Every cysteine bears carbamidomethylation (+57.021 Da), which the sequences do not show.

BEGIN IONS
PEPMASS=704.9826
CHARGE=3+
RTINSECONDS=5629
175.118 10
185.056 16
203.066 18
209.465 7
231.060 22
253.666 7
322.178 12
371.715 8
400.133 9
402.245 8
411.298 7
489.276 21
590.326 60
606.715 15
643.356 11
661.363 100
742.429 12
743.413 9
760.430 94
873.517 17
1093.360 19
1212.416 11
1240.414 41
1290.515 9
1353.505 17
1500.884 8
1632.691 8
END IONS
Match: DDDSNFHM(ox)DFIVATSNLR
P(correct): 99%
Modified residues: oxidation on M8
Molecular formula: C89H133N25O33S
Calculated monoisotopic mass: 2111.9218 Da
Mass error: +2.0 ppm
Share of listed intensity explained: 83%
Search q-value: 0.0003
Residues whose order the peaks leave open: D3-D9, N16-L17
What each peak is:
175.12	y1
203.07	a2
231.06	b2
322.18	y6-H2O^2+
371.72	y7-H2O^2+
402.25	y3
489.28	y4
590.33	y5
643.36	y6-H2O
661.36	y6
742.43	y7-H2O
743.41	y7-NH3
760.43	y7
873.52	y8
1093.36	b9
1240.41	b10
1353.51	b11

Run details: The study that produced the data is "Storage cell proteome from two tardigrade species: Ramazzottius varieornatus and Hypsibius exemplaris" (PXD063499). The study's record names Ramazzottius varieornatus and Hypsibius exemplaris. Two tardigrade species with different desiccation tolerance were compared by proteomics of their isolated storage cells, aiming to identify protein differences that could explain the tolerance disparity. Storage cells were isolated from starved adult animals of each species. The peptides result from digestion with trypsin. Instrument: Orbitrap Exploris 480 (fragmentation by HCD).